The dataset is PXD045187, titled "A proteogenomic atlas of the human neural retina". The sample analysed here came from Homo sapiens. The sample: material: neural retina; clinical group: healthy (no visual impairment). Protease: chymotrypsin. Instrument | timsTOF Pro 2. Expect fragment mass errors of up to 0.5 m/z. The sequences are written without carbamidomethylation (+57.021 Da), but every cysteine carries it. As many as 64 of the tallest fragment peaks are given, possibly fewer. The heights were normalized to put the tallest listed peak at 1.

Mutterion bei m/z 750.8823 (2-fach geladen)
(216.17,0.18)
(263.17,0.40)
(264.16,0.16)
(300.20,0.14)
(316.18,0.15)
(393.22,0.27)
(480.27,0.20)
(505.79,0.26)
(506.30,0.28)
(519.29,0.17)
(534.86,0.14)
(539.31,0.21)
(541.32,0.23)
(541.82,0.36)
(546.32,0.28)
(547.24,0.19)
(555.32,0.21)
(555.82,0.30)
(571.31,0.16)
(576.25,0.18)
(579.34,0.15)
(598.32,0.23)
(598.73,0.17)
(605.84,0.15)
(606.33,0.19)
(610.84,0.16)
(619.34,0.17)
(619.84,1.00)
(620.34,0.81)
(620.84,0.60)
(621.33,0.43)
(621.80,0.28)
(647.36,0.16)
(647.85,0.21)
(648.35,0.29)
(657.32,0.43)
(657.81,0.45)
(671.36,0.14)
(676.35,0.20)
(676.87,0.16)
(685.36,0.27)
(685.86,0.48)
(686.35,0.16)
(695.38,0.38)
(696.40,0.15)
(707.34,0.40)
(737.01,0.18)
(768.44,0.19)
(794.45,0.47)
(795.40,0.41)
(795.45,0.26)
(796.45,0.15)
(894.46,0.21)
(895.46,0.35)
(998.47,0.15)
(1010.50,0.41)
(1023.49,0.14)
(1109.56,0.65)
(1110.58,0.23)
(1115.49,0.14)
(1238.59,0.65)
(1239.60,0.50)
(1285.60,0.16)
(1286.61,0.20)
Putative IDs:
#1 SKPPEGVVSEVEML (prob. 0.99)
Elemental formula: C65H109N15O23S; Precursor error: -2.7 ppm; Intensity explained: 43%; Source protein: A-kinase anchor protein 12 (AKAP12, Q02952); Observed mass: 1499.750 Da
Interpreted peaks:
216.17 → b2
263.17 → y2
393.22 → b4-NH3
505.79 → b10++
539.31 → b5
555.32 → b11++
579.34 → b6-NH3
619.84 → b12++
620.34 → y5
685.36 → b13++
695.38 → b7
696.40 → b7 isotope
707.34 → y6
794.45 → b8
1010.50 → b10
1109.56 → b11
1110.58 → b11 isotope
1238.59 → b12
1239.60 → b12 isotope
1285.60 → y12